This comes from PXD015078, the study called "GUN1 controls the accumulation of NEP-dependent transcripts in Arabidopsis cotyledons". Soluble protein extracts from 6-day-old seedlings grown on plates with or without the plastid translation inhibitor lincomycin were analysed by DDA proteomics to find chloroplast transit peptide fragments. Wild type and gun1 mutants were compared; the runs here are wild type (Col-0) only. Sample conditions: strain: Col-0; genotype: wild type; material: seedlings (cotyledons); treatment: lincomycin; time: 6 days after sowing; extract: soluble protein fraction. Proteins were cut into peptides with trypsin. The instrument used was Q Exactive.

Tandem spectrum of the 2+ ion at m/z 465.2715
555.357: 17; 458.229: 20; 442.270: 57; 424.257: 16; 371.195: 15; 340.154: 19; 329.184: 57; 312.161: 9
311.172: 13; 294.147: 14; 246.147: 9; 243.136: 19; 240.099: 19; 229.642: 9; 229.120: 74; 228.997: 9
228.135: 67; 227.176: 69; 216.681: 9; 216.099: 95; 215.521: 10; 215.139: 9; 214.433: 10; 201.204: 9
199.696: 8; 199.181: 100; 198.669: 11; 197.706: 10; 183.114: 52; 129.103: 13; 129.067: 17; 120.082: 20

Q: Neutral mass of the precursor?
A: Subtract 1.00728 from the m/z and multiply the result by 2: 928.528 Da.

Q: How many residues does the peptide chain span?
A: It has 8 residues.

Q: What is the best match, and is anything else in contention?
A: IISQLEQV
How sure: 95%
Also possible: none in contention

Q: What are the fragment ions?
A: {"a2": 199.18, "b2": 227.18, "y2-H2O": 228.14, "y2-NH3": 229.12, "y2": 246.15, "ISQ-H2O internal": 311.17, "ISQ internal": 329.18, "QLE internal": 371.20, "b4-H2O": 424.26, "b4": 442.27, "b5": 555.36}

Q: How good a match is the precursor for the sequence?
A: We calculate m/z 465.2687, so the error is +5.9 ppm.

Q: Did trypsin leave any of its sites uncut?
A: No site was missed.